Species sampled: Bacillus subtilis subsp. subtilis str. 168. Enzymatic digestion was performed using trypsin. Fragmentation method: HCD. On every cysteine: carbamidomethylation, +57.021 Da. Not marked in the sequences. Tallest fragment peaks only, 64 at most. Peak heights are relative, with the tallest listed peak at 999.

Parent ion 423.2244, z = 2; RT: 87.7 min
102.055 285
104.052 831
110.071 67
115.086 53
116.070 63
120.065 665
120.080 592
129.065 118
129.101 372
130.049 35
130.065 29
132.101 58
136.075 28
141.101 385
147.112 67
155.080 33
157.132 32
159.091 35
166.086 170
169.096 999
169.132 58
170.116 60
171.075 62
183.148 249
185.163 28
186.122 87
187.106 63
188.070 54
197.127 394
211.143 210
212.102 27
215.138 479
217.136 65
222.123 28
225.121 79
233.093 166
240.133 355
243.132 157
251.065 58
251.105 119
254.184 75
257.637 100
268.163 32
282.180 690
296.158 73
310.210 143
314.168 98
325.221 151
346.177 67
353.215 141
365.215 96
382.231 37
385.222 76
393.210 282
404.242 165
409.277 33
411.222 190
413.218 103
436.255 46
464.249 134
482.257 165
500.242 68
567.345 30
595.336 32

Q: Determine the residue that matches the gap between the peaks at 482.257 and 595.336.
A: The gap is 113.079, which matches leucine or isoleucine (L/I), residue mass 113.084.

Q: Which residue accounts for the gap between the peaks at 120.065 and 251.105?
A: The gap equals 131.040 and corresponds to methionine (M), which has a residue mass of 131.040.

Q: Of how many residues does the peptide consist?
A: Its length is 8 residues.

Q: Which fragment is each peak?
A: 102.055 a1, 104.052 Imm-M, 120.065 y1, 215.138 a2, 225.121 b2-H2O, 233.093 y2-H2O, 240.133 int(APA), 243.132 b2, 251.105 y2, 282.180 int(IAP), 296.158 b3-H2O, 314.168 b3, 346.177 y3-H2O, 353.215 int(IAPA), 393.210 b4-H2O, 411.222 b4, 413.218 int(PALM), 464.249 b5-H2O, 482.257 b5, 567.345 a6, 595.336 b6

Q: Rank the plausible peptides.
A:
#1 EIAPALMT: 99%

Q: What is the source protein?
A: Large ribosomal subunit protein uL5 (rplE, P12877), residues 11 to 18.

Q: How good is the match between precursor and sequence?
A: m/z (calc) = 423.2255; error = -2.6 ppm.

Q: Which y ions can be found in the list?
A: y1 and y2.